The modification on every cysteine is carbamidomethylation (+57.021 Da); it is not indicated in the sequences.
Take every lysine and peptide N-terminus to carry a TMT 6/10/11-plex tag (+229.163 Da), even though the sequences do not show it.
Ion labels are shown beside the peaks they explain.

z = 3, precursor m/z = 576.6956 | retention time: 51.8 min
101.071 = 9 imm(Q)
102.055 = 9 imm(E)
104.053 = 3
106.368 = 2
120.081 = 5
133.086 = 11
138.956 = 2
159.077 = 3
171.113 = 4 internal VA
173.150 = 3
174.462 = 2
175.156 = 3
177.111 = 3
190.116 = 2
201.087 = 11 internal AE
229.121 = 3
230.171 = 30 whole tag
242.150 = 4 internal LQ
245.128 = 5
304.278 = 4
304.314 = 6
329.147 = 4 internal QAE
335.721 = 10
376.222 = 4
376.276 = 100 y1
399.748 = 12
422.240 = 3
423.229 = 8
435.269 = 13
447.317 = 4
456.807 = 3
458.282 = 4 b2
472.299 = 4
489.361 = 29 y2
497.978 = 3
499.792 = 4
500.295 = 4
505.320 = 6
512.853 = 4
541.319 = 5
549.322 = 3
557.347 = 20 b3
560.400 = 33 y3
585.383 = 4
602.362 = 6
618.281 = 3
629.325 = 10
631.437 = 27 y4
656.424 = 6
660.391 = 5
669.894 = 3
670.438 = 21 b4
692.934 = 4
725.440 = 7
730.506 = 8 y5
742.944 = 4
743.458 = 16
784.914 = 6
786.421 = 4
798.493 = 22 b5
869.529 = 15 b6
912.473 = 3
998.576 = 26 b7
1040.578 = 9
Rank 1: IDVLQAEVAALK
Match confidence: 0.99
Modifications: only the fixed ones
Formula: C73[13C]8H140N16[15N]2O22
Precursor error: +3.0 ppm
Bond coverage: 10 of 11
Protein: Rab-3A-interacting protein (Rab3ip, Q62739)
Taxon: Rattus norvegicus
Measured neutral mass: 1727.065 Da

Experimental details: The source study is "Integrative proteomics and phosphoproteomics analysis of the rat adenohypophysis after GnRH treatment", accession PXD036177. The sample under study is from Rattus norvegicus. Conditions of this sample: material: adenohypophysis; multiplexed conditions: negative control and GnRH (gonadorelin) treated. The peptides result from digestion with trypsin. For these measurements the instrument was Q Exactive HF and fragmentation was done by HCD.